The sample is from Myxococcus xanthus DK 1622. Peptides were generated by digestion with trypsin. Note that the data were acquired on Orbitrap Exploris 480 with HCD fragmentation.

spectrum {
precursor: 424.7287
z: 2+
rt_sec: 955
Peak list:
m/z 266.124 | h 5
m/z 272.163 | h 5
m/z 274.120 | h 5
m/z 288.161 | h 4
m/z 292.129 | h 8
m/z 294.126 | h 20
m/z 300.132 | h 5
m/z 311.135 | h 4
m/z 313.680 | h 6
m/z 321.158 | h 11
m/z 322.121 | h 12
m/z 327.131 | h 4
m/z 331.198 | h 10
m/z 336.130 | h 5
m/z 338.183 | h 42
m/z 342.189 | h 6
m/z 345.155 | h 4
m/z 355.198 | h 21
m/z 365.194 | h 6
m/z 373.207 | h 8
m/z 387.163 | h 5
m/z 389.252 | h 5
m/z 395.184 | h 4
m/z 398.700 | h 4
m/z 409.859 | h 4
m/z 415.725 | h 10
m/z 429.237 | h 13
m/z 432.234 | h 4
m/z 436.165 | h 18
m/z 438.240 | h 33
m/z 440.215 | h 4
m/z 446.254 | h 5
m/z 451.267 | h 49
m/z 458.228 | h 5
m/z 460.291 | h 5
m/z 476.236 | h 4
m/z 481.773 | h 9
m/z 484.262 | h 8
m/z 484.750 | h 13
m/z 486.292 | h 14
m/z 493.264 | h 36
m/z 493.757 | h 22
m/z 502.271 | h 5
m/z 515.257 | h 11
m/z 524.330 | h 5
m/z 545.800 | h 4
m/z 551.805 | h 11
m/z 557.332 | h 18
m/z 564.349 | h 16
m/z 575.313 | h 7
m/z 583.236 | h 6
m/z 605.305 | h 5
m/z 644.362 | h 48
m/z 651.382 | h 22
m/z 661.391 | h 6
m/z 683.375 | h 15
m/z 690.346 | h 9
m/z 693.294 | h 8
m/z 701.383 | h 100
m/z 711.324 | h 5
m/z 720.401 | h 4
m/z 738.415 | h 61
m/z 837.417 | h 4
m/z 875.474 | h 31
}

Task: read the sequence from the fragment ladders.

The precursor appears at m/z 424.7287 with charge 2+; its neutral mass is 847.443 Da.

In the y series, reading runs from the C-terminus and begins at water plus a proton (19.018):
y(n) 373.207: +354.189 = a gap, left open
y(n) 486.292: +113.085 = L/I
y(n) 557.332: +71.040 = A
y(n) 644.362: +87.030 = S
y(n) 701.383: +57.021 = G
Whole peptide (MH+) minus the last y ion: 147.07 = F

Putting the steps together: FGSAL[354.189 Da]. This is not a full sequence. L = Leu or Ile.

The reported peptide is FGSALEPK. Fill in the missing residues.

EPK accounts for the 354.189 gap (calc. 354.190).
The whole peptide comes to 847.444 Da, against 847.443 measured.

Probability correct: 99%
Assignments: int SAL at 272.163, b3-H2O at 274.120, b3 at 292.129, y6-H2O 2+ at 313.680, y7-H2O 2+ at 342.189, b4-H2O at 345.155, y3-H2O at 355.198, y3 at 373.207, precursor-H2O 2+ at 415.725, y4 at 486.292, y5 at 557.332, y6 at 644.362, y7-H2O at 683.375, y7 at 701.383